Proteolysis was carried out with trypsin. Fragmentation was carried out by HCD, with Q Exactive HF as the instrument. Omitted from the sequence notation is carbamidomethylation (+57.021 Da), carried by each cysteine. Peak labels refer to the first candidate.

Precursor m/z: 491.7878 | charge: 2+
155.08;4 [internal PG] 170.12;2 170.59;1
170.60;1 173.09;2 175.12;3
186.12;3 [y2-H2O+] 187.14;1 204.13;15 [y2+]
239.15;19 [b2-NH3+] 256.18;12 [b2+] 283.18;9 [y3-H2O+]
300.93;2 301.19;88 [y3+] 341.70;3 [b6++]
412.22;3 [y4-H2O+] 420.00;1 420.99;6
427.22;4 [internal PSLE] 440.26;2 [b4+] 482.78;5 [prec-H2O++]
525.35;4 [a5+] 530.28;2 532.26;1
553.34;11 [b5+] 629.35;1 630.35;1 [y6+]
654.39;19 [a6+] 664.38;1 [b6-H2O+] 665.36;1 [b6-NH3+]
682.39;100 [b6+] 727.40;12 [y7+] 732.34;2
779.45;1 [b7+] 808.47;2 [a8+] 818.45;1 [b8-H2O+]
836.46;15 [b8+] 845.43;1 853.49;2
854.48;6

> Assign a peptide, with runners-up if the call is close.
VRPSLEPGK
Certainty: 0.99

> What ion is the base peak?
Peak at m/z 682.39, assigned b6+: the first 6 residues (VRPSLE), charge 1+.

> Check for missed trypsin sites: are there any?
Zero.